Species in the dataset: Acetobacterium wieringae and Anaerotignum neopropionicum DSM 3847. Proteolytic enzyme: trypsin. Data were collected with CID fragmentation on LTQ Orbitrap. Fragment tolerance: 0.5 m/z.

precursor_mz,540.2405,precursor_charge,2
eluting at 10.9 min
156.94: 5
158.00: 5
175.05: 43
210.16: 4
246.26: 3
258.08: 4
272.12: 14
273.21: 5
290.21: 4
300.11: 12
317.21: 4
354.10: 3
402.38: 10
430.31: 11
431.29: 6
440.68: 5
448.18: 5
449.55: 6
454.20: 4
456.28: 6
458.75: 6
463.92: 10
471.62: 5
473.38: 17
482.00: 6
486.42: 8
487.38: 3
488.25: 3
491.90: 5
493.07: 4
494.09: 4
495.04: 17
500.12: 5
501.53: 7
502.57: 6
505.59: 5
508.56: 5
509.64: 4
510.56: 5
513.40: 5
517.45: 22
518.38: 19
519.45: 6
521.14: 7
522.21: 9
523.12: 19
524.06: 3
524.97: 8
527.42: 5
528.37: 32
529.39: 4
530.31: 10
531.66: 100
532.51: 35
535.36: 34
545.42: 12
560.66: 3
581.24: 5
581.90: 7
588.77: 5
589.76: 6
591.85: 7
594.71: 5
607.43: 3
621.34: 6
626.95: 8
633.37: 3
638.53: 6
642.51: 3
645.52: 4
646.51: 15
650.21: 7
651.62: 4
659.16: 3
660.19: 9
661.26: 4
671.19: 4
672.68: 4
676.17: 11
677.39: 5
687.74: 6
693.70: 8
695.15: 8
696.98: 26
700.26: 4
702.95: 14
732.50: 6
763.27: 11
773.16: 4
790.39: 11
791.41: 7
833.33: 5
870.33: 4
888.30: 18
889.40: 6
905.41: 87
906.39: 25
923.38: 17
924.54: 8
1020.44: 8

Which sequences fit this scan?
RC[Carbamidomethyl]IDMNDR (confidence 0.99)

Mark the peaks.
175.05	y1
272.12	y2-H2O
290.21	y2
300.11	b2-NH3
317.21	b2
402.38	a3
430.31	b3
531.66	p-H2O(2+)
535.36	y4
545.42	b4
650.21	y5
676.17	b5
763.27	y6
790.39	b6
888.30	b7-NH3
889.40	b7-NH3+i
905.41	b7
906.39	b7+i
923.38	y7
924.54	y7+i